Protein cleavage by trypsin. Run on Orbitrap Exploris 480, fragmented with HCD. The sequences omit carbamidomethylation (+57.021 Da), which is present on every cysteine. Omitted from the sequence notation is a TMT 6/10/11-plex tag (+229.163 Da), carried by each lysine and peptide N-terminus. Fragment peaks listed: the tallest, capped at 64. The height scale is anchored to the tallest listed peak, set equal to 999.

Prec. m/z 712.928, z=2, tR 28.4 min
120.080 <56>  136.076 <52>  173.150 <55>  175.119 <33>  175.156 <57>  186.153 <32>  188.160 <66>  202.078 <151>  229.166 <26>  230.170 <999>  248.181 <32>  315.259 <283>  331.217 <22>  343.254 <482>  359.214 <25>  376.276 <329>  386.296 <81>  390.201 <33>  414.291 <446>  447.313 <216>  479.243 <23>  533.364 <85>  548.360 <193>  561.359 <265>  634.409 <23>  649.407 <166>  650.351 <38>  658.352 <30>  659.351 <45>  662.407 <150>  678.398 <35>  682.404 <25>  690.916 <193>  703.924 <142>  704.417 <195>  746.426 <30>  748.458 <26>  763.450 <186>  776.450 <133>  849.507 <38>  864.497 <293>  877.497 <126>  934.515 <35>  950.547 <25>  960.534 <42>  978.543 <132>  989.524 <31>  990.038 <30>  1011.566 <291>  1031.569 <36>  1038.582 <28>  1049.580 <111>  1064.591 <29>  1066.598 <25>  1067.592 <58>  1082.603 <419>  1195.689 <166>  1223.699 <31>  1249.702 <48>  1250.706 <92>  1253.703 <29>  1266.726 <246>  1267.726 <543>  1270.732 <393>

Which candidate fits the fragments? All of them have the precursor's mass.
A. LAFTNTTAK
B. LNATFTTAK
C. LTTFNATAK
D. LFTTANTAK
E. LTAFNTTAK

A, that is, LAFTNTTAK.

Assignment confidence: 0.99
Assignments:
y1 +K: 376.276
y2 +A: 447.313
y3 +T: 548.360
y4 +T: 649.407
y5 +N: 763.450
y6 +T: 864.497
y7 +F: 1011.566
y8 +A: 1082.603
b1 +L: 343.254
b2 +A: 414.291
b3 +F: 561.359
b4 +T: 662.407
b5 +N: 776.450
b6 +T: 877.497
b7 +T: 978.543
b8 +A: 1049.580
y5-NH3: 746.426
y8-H2O: 1064.591
b7-H2O: 960.534
b8-H2O: 1031.569
a1: 315.259
a2: 386.296
a3: 533.364
a4: 634.409
a5: 748.458
a6: 849.507
a7: 950.547
precursor-H2O²⁺: 703.924
precursor-NH3²⁺: 704.417
imm(F): 120.080
whole tag: 230.170